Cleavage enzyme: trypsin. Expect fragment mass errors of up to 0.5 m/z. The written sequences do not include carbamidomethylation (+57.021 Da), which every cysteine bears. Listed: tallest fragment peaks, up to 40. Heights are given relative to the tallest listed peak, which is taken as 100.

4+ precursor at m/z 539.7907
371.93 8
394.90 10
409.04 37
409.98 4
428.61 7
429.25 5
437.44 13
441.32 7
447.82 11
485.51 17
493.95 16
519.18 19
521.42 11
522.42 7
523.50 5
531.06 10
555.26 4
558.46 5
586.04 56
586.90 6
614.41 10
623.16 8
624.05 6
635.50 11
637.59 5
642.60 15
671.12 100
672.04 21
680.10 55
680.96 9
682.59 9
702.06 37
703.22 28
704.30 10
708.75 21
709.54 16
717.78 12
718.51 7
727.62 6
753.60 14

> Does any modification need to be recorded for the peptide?
None to report.

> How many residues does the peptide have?
The peptide has 19 residues.

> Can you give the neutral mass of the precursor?
The value is 2155.134 Da, the product of (m/z − 1.00728) and 4.

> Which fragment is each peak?
371.93 -> y6++, 521.42 -> y9++, 586.04 -> y10++, 642.60 -> y11++, 671.12 -> y12++, 727.62 -> y13++, 409.04 -> b7++, 437.44 -> b8++, 493.95 -> b9++, 558.46 -> b10++

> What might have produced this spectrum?
RPFTSNIGLEELGIPKDNR
Chance of being right: 0.99
Could also be: nothing close

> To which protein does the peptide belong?
Dihydrolipoyl dehydrogenase (CGI_10028528, K1Q330), residues 1403 to 1421 (other genes whose proteins hold it: 3).

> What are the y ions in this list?
y6, y9, y10, y11, y12 and y13.

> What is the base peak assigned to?
At m/z 671.12: y12++, corresponding to the last 12 residues (GLEELGIPKDNR), charge 2+.

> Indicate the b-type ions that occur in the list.
b7, b8, b9 and b10.